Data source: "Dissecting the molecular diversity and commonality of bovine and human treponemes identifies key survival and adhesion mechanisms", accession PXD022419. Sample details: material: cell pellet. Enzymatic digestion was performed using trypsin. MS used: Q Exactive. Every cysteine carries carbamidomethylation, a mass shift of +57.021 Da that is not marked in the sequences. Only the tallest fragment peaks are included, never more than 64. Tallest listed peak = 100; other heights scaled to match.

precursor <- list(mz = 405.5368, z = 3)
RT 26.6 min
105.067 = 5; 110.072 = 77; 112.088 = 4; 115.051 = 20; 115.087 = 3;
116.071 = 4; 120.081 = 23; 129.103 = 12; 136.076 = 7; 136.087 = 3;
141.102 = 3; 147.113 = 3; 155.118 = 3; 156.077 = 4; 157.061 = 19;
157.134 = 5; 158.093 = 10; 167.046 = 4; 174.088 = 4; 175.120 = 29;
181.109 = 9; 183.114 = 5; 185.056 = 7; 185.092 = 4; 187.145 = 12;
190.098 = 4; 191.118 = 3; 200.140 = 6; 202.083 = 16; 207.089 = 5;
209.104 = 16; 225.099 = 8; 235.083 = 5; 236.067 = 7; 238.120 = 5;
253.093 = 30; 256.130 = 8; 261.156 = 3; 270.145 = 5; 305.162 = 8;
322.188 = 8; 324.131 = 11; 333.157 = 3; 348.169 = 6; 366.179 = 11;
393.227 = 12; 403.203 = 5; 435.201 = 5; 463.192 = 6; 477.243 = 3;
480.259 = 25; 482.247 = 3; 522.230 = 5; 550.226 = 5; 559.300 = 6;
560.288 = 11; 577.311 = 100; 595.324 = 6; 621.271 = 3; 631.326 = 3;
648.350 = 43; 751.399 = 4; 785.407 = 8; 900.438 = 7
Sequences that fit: {"SNIDHAPSAFR": "almost certain, 99%"}
Mods: none; Molecular formula: C52H79N17O17; Calculated monoisotopic mass: 1213.5840 Da; Intensity explained: 72%; Bond coverage: 9 of 10; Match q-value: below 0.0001; Protein: Pyruvate:ferredoxin (Flavodoxin) oxidoreductase (HMPREF9195_00206, A0AA87NRN2); Precursor neutral mass: 1213.589 Da; Residues whose order the peaks leave open: S1-N2
Marked peaks:
110.07,Imm-H
112.09,Imm-R-NH3
120.08,Imm-F
158.09,y1-NH3
174.09,a2
175.12,y1
181.11,HA-CO internal
185.06,b2-NH3
185.09,PS internal
202.08,b2
209.10,HA internal
225.10,DH-CO internal
238.12,APS-H2O internal
253.09,DH internal
256.13,APS internal
305.16,y2-NH3
322.19,y2
324.13,DHA internal
366.18,IDH internal
393.23,y3
480.26,y4
550.23,b5-NH3
559.30,y5-H2O
560.29,y5-NH3
577.31,y5
621.27,b6-NH3
631.33,y6-NH3
648.35,y6
785.41,y7
900.44,y8